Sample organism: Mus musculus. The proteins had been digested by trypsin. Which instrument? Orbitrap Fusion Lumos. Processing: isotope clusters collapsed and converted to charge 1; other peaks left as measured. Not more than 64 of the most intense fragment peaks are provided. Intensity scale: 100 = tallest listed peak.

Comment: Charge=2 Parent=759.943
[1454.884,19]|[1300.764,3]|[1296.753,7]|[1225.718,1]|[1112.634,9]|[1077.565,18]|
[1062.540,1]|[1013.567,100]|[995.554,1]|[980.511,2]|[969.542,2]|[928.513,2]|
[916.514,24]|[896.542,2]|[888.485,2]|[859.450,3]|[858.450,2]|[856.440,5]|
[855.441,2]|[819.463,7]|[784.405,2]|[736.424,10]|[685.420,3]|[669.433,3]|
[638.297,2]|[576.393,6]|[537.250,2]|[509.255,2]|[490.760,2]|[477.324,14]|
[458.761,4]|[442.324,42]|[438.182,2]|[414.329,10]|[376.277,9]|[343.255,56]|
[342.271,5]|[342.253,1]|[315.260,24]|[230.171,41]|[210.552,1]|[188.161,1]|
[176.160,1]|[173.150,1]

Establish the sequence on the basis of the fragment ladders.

Precursor neutral mass is 1517.871 Da (m/z 759.943, charge state 2+).

y fragments, read from the C-terminus, starting with one water and one proton (19.018):
y1 376.277: +357.259 = K(+229.16)
y2 477.324: +101.047 = T
y3 576.393: +99.069 = V
y4 736.424: +160.031 = C(+57.02)
y6 980.511: +244.087 = perhaps D + E, or M(+15.99) + P (order unknown)
y7 1077.565: +97.054 = P
Between the last y ion and the whole peptide (MH+): 441.31 = perhaps L/I + V, after taking off the terminal +229.16 (order unknown)

Stepping through the b ions from the N-terminus, beginning from a proton (1.007):
b1 343.255: +342.248 = L/I with the terminal +229.16
b2 442.324: +99.069 = V

The steps fix [TMT6plex]-LVP[gap 244.087]C[Carbamidomethyl]VTK[TMT6plex], where a mass stands for residues that they leave open. Each L may be isoleucine.

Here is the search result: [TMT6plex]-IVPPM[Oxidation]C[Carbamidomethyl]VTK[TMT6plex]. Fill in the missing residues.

Gap 244.087 -> PM[Oxidation] (244.088)
Whole peptide: calculated 1517.872 Da, measured 1517.871.

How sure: 99%
Explained peaks:
- y7-CH4SO, 1013.567
- b1, 343.255
- b2, 442.324
- intact tag, 230.171
- a1, 315.260
- y6-CH4SO, 916.514
- y7, 1077.565
- y2, 477.324
- a2, 414.329
- y4, 736.424
- y1, 376.277
- y8-CH4SO, 1112.634
- y5-CH4SO, 819.463
- y3, 576.393
- y6-CH4SO^2, 458.761
- y6^2, 490.760
- y6, 980.511